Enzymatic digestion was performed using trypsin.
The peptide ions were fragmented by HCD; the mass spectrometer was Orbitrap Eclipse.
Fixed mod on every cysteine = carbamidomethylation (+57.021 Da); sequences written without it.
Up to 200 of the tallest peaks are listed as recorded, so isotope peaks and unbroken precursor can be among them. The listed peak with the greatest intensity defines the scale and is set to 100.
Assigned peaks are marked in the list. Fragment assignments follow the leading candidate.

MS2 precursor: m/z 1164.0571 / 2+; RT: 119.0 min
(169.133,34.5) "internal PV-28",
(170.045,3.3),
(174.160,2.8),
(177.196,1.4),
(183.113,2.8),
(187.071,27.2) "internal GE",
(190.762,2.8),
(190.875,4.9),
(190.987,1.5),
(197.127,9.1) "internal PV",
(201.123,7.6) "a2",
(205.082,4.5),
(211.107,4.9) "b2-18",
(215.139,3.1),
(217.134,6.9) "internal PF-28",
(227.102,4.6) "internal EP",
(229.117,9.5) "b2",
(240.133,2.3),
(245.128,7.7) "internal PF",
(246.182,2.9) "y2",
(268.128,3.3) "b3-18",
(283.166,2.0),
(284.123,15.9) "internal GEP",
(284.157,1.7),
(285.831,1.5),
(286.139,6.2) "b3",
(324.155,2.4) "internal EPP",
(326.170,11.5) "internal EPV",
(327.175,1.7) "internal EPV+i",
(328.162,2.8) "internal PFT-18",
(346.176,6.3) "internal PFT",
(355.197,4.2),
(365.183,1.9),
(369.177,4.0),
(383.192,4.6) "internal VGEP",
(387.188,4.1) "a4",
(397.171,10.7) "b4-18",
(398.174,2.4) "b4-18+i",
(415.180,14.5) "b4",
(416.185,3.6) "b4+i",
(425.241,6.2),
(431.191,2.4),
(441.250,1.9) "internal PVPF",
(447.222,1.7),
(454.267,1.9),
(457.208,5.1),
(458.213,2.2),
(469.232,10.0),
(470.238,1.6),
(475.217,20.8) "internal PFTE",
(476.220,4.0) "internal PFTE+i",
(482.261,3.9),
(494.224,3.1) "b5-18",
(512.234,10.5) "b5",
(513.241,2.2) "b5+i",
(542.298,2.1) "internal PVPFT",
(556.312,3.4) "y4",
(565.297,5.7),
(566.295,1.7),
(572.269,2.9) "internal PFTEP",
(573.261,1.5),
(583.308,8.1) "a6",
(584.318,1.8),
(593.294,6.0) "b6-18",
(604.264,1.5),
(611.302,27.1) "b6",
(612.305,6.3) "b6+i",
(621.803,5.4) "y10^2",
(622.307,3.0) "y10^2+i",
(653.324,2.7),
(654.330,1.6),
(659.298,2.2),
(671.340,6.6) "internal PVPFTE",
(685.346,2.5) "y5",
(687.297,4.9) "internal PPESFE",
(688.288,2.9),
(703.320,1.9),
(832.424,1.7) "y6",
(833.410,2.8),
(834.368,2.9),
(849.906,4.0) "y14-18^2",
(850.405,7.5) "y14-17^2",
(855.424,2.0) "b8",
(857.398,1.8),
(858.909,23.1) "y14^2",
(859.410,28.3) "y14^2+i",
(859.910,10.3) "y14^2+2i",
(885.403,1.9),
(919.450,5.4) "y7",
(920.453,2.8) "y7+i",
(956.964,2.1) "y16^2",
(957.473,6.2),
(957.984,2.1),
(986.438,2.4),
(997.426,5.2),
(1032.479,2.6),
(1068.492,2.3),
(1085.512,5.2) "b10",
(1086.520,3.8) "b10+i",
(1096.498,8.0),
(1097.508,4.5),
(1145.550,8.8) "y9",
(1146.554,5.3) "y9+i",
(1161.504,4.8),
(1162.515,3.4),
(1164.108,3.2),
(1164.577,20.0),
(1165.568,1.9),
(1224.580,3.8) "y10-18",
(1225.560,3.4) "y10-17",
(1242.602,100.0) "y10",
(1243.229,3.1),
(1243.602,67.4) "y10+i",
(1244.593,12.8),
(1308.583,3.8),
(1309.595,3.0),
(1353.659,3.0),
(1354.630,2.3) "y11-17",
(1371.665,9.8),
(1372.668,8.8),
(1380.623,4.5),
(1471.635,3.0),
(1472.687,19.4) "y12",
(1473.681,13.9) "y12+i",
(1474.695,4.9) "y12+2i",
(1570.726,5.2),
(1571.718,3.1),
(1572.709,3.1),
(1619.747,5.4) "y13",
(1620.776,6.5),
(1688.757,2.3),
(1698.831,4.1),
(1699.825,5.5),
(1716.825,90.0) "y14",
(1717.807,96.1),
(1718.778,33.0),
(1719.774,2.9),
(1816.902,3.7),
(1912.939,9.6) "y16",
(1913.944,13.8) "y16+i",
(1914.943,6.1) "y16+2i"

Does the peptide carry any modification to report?
No modifications to list.

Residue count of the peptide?
Residues: 20.

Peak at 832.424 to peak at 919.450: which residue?
The distance between the peaks is 87.026, which fits the residue mass of serine (S), 87.032.

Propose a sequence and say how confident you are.
EVGEPVPFTEPPESFEFYVK, confident